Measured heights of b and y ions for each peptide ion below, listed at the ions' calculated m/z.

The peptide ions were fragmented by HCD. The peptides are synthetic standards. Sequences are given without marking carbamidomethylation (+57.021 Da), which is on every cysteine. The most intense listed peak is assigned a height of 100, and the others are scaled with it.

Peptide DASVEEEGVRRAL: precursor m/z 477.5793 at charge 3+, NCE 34
132.1019	2	y_1
187.0713	18	b_2
274.1034	5	b_3
336.2192	8	y_6++
359.2401	2	y_3
400.7405	8	y_7++
465.2618	15	y_8++
529.7831	58	y_9++
579.3173	36	y_10++
622.8333	100	y_11++
658.3519	3	y_12++

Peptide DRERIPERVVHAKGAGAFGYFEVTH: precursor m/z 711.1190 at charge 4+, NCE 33
129.0659	1	y_2++
156.0768	100	y_1
257.1244	41	y_2
272.1353	1	b_2
279.1432	3	b_4++
356.1928	9	y_3
448.7329	2	b_7++
463.2566	3	b_11+++
485.2354	6	y_4
486.9357	2	b_12+++
500.2322	2	y_8++
529.6340	20	b_13+++
548.6411	7	b_14+++
572.3202	11	b_15+++
591.3273	9	b_16+++
615.0063	23	b_17+++
625.8518	1	b_10++
632.3038	9	y_5
664.0292	19	b_18+++
683.0363	12	b_19+++
692.3383	2	y_13++
694.3813	5	b_11++
729.8998	6	b_12++
737.3907	20	b_20+++
786.4136	14	b_21+++
793.9473	3	b_13++
795.3672	5	y_6
814.4327	2	y_22+++
829.4278	23	b_22+++
852.3887	12	y_7
857.4470	5	y_23+++
862.4506	7	b_23+++
896.1331	3	b_24+++
896.4584	7	b_7
999.4570	5	y_8
1024.0509	2	b_19++
1127.5156	2	y_10
1255.5742	2	y_12

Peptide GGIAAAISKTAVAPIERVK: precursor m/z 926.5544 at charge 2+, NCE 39
147.1128	24	y_1
228.1343	60	b_3
299.1714	59	b_4
370.2085	68	b_5
402.2823	30	y_3
441.2456	68	b_6
531.3250	5	y_4
554.3297	10	b_7
606.3771	4	y_11++
741.4617	52	y_6
812.4988	48	y_7
870.5043	7	b_10
911.5673	27	y_8
982.6044	45	y_9
1083.6521	82	y_10
1211.7471	34	y_11
1298.7791	100	y_12
1411.8632	37	y_13
1482.9003	30	y_14
1553.9374	15	y_15

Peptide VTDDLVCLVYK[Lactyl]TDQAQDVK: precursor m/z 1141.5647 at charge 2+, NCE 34
147.1128	13	y_1
201.1234	21	b_2
246.1812	18	y_2
316.1503	10	b_3
361.2082	20	y_3
431.1772	41	b_4
489.2667	22	y_4
544.2613	56	b_5
560.3038	35	y_5
643.3297	13	b_6
688.3624	34	y_6
803.3893	30	y_7
904.4371	62	y_8
1104.5531	52	y_9
1267.6165	100	y_10
1366.6849	40	y_11
1479.7689	22	y_12

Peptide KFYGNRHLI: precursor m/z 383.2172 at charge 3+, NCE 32
132.1019	24	y_1
245.1860	14	y_2
276.1707	5	b_2
355.2088	6	y_6++
382.2449	7	y_3
383.7034	5	b_6++
436.7405	22	y_7++
439.2340	4	b_3
452.2328	18	b_7++
508.7749	2	b_8++
510.2747	16	y_8++
538.3460	4	y_4
610.2984	9	b_5
652.3889	9	y_5
709.4104	100	y_6
766.3995	10	b_6
872.4737	41	y_7
903.4584	4	b_7

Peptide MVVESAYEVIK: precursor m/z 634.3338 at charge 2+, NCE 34
147.1128	12	y_1
231.1162	100	b_2
260.1969	15	y_2
330.1846	14	b_3
359.2653	16	y_3
459.2272	2	b_4
488.3079	16	y_4
651.3712	16	y_5
722.4083	15	y_6
809.4404	58	y_7
938.4829	61	y_8
1037.5514	77	y_9
1136.6198	12	y_10

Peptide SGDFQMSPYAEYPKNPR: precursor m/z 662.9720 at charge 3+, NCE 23
145.0608	4	b_2
260.0877	28	b_3
306.1848	1	y_5++
387.7165	1	y_6++
407.1561	12	b_4
535.2147	14	b_5
611.3624	4	y_5
617.8144	30	y_10++
661.3304	75	y_11++
666.2552	7	b_6
726.8506	100	y_12++
753.2872	1	b_7
790.8799	53	y_13++
864.4141	17	y_14++
903.4683	3	y_7
921.9276	5	y_15++